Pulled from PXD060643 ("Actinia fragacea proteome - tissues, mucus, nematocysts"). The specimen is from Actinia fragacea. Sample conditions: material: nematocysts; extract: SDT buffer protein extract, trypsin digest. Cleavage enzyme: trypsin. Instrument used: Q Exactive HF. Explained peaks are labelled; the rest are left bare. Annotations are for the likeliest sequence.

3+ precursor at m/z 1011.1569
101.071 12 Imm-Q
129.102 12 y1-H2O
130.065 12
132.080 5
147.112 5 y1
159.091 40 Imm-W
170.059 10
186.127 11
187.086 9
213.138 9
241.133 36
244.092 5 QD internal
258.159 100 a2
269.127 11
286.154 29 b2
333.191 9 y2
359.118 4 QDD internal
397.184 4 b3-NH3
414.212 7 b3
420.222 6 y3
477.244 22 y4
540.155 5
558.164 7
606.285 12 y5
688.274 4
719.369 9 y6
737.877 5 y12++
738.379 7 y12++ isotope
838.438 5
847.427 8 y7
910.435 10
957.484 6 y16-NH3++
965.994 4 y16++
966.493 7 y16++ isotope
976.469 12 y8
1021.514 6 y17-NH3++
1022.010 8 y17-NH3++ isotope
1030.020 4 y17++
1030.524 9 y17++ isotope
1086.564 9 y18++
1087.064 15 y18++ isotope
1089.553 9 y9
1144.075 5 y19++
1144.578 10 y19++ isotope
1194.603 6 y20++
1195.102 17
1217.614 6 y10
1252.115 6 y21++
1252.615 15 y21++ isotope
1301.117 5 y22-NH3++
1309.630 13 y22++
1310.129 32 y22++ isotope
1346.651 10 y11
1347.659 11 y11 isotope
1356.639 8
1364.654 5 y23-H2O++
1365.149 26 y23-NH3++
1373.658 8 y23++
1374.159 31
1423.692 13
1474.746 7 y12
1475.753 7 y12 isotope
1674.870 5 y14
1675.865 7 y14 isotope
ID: WVQDDTDLQQQSLKEQLEQLEGSWK
Chance of being right: 0.99
Modifications: none | Chemical formula: C132H203N35O47 | Calculated monoisotopic mass: 3030.4571 Da | Matched intensity: 74% | Bond coverage: 21 of 24 | Protein match: Spectrin beta chain (LOC116290061, A0A6P8HCV3) | Location: 1173-1197